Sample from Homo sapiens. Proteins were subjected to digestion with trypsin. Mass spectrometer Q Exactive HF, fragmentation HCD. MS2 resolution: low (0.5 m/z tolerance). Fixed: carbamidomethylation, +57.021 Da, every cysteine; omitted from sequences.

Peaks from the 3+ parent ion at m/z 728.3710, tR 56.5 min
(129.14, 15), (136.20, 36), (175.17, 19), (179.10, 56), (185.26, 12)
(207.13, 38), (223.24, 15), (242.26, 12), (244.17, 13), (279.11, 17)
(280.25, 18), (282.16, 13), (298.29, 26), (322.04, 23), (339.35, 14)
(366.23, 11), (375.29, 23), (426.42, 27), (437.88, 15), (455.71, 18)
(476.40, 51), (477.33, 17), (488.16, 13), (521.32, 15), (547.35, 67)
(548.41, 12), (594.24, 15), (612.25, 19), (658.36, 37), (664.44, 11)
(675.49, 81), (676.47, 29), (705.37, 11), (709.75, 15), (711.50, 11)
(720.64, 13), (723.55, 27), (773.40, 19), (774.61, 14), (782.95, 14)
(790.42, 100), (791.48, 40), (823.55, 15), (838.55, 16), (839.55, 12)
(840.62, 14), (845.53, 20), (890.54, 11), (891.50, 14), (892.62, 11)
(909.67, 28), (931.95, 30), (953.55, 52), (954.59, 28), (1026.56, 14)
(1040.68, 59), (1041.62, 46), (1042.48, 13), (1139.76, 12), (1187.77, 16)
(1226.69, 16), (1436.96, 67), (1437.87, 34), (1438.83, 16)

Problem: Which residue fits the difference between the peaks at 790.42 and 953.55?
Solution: The residue matching the gap of 163.13 is tyrosine (Y), residue mass 163.06.

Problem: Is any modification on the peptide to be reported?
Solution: Yes. The peptide carries the following: carbamylation on the N-terminus.

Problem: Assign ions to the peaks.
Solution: 175.17 y1; 375.29 y3; 476.40 y4; 547.35 y5; 675.49 y6; 790.42 y7; 953.55 y8; 1040.68 y9; 1139.76 y10; 1226.69 y11; 1436.96 y13; 782.95 y14^2; 931.95 y17^2; 207.13 b1; 322.04 b2; 658.36 y6-NH3; 773.40 y7-NH3; 488.16 b4-H2O; 1026.56 b9-H2O; 845.53 b15-H2O^2; 179.10 a1; 136.20 Imm-Y; 477.33 y4+i; 548.41 y5+i; 676.47 y6+i; 791.48 y7+i; 954.59 y8+i; 1041.62 y9+i; 1437.87 y13+i

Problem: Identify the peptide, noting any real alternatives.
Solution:
- [Carbamyl]-YDPSLKPLSVSYDQATSLR (prob. 0.85)

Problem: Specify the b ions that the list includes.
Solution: b1 and b2.

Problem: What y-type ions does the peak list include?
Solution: y1, y3, y4, y5, y6, y7, y8, y9, y10, y11, y13, y14 and y17.

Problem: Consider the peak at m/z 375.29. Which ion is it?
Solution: The m/z 375.29 peak is y3, meaning the last 3 residues (SLR), charge 1+.